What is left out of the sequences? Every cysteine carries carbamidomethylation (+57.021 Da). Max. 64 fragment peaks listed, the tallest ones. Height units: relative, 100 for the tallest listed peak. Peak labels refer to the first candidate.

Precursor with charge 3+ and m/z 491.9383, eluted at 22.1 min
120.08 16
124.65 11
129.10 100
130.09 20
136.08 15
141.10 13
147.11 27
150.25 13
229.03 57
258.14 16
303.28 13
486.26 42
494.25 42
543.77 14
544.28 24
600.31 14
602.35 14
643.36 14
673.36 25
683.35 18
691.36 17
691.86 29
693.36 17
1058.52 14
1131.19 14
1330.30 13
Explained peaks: 147.11 is y1, 602.35 is y5, 673.36 is y12++, 494.25 is b9++, 600.31 is b11++, 129.10 is y1-H2O, 130.09 is y1-NH3, 258.14 is y2-NH3, 683.35 is b6-NH3, 486.26 is precursor-NH3+++
Leading candidate: KQRESAATDVLQK [90%]
Mods: none
Molecular formula: C61H108N20O22
Calculated mass: 1472.7947 Da
Backbone bonds with an ion: 5 of 12
Organism: Homo sapiens
Observed mass: 1472.793 Da
Residues the ladder does not order: Q2-T8, V10-L11

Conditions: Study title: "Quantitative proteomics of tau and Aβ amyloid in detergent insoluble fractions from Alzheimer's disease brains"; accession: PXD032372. The specimen is from Homo sapiens. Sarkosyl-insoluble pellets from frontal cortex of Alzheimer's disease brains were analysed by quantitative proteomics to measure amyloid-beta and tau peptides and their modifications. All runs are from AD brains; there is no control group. Sample details: material: frontal cortex; clinical group: Alzheimer's disease. Protease used: Lys-N. Fragmentation was carried out by HCD, with Orbitrap Eclipse as the instrument.